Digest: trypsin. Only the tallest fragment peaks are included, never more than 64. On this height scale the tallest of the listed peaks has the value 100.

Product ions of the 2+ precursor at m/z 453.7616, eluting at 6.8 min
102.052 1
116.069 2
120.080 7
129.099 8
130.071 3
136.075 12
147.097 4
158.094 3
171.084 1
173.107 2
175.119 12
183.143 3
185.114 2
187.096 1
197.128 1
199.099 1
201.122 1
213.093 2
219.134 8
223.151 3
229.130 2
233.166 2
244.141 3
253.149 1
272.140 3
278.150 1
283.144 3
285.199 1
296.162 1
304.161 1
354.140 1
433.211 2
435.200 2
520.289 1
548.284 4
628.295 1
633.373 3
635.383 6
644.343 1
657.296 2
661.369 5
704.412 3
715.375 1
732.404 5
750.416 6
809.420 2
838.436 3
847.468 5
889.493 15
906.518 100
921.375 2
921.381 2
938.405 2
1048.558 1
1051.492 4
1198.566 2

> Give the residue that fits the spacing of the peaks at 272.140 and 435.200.
Peak-to-peak difference 163.060; matches tyrosine (Y), residue mass 163.063.

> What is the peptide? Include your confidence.
1. RDYIIAR, probability 99%

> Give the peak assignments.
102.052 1 none
116.069 2 none
120.080 7 none
129.099 8 none
130.071 3 none
136.075 12 immonium Y
147.097 4 none
158.094 3 y1-NH3
171.084 1 none
173.107 2 none
175.119 12 y1
183.143 3 none
185.114 2 none
187.096 1 none
197.128 1 none
199.099 1 none
201.122 1 none
213.093 2 none
219.134 8 none
223.151 3 none
229.130 2 y2-NH3
233.166 2 none
244.141 3 a2
253.149 1 none
272.140 3 b2
278.150 1 none
283.144 3 none
285.199 1 none
296.162 1 none
304.161 1 none
354.140 1 none
433.211 2 none
435.200 2 b3
520.289 1 a4
548.284 4 b4
628.295 1 none
633.373 3 a5
635.383 6 y5
644.343 1 b5-NH3
657.296 2 none
661.369 5 b5
704.412 3 a6
715.375 1 b6-NH3
732.404 5 b6
750.416 6 y6
809.420 2 none
838.436 3 none
847.468 5 none
889.493 15 none
906.518 100 parent
921.375 2 none
921.381 2 none
938.405 2 none
1048.558 1 none
1051.492 4 none
1198.566 2 none

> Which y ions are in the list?
y1, y5 and y6.

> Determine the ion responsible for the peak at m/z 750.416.
The ion y6 gives the peak at m/z 750.416; it corresponds to the last 6 residues (DYIIAR), charge 1+.

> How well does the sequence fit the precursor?
Calculated m/z: 453.7614; error: +0.4 ppm.